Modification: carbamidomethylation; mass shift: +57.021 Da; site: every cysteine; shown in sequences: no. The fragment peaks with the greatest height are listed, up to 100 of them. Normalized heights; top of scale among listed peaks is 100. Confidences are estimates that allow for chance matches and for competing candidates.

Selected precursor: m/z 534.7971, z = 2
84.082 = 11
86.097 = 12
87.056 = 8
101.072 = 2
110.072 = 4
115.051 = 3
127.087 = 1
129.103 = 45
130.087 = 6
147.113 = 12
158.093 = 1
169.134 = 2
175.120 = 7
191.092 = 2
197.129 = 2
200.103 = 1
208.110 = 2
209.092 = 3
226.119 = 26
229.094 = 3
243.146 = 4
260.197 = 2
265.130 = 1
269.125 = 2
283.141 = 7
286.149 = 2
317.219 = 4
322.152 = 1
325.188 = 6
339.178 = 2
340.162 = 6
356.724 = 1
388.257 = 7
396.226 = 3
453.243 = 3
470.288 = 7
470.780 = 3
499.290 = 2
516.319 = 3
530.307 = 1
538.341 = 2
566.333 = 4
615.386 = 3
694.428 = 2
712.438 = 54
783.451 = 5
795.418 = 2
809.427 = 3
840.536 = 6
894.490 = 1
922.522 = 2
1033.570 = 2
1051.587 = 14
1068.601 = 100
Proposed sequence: ERGPVQQVR [fairly high, 90%]
Mods: none
Molecular formula: C44H77N17O14
Calculated monoisotopic mass: 1067.5836 Da
Explained intensity: 30%
Bond coverage: 4 of 8
Organism: Streptomyces rimosus
Ions assigned:
  1068.601 precursor
  175.120 y1
  783.451 y7
  795.418 b7
  101.072 imm. Q
  269.125 b2-NH3
  922.522 y8-NH3
  286.149 b2
  158.093 y1-NH3
  530.307 y4
  894.490 b8

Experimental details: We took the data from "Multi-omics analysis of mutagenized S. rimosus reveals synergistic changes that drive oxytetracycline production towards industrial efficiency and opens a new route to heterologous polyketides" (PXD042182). Material from Streptomyces rimosus subsp. rimosus was analysed. Conditions of this sample: material: cells. Digest: trypsin. Measured on Q Exactive HF. Charge deconvolution was applied to those fragments whose charge was readable.